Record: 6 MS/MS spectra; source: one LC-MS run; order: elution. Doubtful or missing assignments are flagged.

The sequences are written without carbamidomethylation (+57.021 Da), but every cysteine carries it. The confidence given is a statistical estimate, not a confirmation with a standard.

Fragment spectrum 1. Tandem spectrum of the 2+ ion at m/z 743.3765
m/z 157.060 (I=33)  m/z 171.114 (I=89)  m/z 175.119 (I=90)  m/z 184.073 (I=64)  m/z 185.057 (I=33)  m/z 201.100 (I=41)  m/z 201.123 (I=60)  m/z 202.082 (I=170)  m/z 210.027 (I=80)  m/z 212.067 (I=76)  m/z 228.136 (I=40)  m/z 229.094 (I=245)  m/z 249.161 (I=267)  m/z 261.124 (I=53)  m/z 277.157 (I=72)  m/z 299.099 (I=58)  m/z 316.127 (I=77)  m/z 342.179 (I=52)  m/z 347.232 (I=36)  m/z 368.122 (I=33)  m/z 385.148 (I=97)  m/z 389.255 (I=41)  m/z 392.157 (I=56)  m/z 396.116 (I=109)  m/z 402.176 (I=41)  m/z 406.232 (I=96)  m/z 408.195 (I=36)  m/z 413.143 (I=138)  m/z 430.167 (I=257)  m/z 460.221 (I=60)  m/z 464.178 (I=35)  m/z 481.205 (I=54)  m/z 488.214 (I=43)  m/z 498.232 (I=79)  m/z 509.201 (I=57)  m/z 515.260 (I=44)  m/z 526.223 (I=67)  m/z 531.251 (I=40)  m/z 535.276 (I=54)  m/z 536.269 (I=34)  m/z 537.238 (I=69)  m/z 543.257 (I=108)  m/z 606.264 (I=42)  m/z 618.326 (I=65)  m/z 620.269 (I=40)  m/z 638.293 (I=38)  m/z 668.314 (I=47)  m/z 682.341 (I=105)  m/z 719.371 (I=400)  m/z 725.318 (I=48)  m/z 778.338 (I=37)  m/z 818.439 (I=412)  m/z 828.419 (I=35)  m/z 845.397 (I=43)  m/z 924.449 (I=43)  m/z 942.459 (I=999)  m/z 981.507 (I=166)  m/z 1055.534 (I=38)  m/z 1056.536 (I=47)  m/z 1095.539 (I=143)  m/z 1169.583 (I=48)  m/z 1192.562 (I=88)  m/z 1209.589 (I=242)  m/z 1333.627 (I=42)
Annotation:
175.119,y1
618.326,y5
682.341,b6
981.507,b8
1095.539,b9
488.214,y4-NH3
201.123,a2
Suggested sequence: DLHSTKWLNESR
Certainty: doubtful, 25%

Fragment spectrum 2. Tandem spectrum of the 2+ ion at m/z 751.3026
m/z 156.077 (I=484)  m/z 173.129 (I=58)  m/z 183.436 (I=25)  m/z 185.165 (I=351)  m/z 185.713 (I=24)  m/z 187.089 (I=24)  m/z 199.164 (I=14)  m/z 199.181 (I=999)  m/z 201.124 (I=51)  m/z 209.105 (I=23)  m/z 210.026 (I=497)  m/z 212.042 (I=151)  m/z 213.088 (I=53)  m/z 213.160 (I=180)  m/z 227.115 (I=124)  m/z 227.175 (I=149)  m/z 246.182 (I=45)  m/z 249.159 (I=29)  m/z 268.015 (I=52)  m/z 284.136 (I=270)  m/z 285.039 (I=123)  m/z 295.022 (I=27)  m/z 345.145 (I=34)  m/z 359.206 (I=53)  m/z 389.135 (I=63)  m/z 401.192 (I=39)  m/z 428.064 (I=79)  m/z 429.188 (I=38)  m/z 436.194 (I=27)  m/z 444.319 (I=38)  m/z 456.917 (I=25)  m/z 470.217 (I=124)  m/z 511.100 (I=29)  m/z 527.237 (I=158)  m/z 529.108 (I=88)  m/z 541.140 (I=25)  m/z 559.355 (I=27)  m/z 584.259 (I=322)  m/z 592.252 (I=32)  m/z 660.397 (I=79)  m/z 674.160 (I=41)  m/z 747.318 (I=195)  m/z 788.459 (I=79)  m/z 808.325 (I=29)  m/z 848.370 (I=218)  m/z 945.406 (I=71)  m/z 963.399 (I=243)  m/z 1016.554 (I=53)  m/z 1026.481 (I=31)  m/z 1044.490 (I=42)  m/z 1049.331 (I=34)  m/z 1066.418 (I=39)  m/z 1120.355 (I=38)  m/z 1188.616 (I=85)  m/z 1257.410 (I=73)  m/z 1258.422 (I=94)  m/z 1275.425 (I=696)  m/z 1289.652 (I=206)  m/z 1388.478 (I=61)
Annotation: nothing assigned
Suggested sequence: no peptide assigned

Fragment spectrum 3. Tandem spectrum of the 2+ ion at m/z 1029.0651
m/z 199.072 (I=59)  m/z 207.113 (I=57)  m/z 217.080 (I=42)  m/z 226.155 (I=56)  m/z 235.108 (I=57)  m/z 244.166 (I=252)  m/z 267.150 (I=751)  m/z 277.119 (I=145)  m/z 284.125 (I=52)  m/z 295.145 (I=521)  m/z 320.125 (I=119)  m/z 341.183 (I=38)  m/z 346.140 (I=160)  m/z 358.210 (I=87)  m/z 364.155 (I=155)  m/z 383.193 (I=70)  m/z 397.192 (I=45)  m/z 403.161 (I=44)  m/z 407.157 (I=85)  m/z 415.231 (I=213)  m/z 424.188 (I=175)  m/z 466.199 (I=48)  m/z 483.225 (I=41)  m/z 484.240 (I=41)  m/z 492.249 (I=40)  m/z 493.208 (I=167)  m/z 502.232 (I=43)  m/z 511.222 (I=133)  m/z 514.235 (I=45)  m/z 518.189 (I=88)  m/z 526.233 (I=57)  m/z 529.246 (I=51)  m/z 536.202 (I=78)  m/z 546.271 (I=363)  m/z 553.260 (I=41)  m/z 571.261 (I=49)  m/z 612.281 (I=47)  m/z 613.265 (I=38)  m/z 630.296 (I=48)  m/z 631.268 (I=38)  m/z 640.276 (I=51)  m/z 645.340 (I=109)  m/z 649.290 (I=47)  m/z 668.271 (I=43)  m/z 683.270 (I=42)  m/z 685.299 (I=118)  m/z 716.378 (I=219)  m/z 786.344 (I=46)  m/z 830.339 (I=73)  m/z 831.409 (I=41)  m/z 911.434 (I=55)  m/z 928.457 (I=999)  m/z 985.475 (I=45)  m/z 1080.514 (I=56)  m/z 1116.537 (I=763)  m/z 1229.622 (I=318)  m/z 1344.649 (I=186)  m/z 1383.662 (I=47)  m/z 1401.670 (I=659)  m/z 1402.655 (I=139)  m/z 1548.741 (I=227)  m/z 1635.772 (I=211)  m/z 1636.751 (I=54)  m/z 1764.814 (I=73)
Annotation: nothing assigned
Suggested sequence: no confident match

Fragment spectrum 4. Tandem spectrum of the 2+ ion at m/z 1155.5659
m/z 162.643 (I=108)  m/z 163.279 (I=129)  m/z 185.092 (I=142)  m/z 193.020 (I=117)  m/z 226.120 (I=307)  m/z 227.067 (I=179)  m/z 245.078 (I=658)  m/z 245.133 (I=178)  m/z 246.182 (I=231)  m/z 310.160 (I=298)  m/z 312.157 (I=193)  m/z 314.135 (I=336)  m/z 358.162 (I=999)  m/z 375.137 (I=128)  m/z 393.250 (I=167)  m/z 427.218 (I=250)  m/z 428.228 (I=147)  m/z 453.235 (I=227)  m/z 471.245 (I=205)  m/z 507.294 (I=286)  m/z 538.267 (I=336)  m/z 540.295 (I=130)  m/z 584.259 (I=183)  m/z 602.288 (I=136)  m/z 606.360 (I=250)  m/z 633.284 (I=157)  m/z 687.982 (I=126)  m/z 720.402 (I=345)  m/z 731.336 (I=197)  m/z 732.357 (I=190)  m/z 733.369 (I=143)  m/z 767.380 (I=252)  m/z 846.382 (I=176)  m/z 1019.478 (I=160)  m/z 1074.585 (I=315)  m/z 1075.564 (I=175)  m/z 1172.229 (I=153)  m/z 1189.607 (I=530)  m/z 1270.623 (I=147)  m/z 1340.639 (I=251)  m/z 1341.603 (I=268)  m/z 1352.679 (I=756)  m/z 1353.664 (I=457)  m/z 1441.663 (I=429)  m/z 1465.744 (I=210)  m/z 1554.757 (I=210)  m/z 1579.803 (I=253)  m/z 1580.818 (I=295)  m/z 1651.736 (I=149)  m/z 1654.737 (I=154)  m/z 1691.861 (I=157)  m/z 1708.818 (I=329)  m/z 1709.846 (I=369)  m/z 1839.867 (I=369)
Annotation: nothing assigned
Suggested sequence: unidentified

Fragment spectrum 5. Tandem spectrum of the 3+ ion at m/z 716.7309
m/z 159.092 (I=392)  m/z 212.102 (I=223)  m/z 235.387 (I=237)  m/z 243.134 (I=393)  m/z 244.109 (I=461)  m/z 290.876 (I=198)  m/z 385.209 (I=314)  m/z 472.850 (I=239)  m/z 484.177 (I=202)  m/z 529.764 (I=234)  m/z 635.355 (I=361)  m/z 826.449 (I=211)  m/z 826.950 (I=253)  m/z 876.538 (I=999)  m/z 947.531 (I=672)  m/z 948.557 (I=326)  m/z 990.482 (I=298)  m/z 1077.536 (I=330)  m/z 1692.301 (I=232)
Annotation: nothing assigned
Suggested sequence: none found

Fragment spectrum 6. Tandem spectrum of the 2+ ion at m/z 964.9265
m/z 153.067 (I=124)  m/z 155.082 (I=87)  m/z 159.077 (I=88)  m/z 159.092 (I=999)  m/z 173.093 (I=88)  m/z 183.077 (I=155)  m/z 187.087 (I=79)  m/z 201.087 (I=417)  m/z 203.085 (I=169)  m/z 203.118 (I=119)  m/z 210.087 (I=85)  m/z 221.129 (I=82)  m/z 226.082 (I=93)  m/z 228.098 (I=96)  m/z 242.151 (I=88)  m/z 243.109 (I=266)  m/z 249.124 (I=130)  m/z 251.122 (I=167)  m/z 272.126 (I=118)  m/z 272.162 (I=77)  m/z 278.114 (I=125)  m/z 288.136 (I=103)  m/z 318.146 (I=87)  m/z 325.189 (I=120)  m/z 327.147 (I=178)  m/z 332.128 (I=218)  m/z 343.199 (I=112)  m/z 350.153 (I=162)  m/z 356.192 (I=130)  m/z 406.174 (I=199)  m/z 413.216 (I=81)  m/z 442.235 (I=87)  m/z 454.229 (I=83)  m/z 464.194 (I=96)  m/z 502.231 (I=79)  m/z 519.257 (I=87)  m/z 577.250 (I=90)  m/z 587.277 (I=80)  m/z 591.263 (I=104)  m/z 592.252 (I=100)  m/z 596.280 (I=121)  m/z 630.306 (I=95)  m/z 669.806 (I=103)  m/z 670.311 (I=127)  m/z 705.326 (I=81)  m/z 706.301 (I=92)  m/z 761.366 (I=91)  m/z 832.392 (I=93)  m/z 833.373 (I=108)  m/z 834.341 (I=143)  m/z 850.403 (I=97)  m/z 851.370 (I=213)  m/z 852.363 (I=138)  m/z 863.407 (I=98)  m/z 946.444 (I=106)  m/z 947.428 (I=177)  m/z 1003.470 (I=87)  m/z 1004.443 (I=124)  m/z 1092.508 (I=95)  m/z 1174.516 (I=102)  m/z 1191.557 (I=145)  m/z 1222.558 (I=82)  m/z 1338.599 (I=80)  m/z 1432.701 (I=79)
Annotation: nothing assigned
Suggested sequence: no reliable match

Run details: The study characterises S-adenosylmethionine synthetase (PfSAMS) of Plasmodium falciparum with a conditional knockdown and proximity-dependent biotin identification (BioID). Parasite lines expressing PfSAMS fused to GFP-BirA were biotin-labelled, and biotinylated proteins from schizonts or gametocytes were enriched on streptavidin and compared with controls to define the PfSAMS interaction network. Experimental condition: organism: Plasmodium falciparum; strain: NF54; extract: streptavidin pull-down of biotinylated proteins; method: nanoLC-MS/MS Orbitrap Exploris 480 DDA positive mode. Digestion: trypsin. Dissociation method: HCD.